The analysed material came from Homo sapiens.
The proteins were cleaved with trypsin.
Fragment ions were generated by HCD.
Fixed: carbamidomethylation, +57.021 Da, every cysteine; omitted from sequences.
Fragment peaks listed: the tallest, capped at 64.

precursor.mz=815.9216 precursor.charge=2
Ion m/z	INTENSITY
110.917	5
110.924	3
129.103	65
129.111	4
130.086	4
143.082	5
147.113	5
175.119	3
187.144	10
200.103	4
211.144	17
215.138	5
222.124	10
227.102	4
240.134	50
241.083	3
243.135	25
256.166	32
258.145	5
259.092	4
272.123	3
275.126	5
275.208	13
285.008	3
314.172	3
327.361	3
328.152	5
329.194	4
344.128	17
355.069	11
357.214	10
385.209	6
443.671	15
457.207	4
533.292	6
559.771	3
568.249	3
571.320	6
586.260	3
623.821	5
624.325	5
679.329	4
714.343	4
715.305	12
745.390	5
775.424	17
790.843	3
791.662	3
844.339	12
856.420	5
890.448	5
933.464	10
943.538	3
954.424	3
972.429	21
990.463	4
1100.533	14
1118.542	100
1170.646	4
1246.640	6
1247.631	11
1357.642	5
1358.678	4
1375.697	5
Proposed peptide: AALEKPMDLEEEKK 99%
PTMs: none
Theoretical neutral mass: 1629.8284 Da
Mass error: +0.2 ppm
From protein: Calmegin (CLGN, O14967)
Position in protein: 528-541
Taxon: Homo sapiens
Measured neutral mass: 1629.829 Da
Identified fragments: 147.11 [y_1] | 275.21 [y_2] | 533.29 [y_4] | 775.42 [y_6] | 890.45 [y_7] | 1118.54 [y_9] | 559.77 [y_9++] | 1246.64 [y_10] | 623.82 [y_10++] | 143.08 [b_2] | 256.17 [b_3] | 385.21 [b_4] | 856.42 [b_8] | 129.10 [y_1-H2O] | 130.09 [y_1-NH3] | 1100.53 [y_9-H2O] | 357.21 [a_4] | 314.17 [int. ALE] | 344.13 [int. PMD] | 624.33 [y_10++ M+1]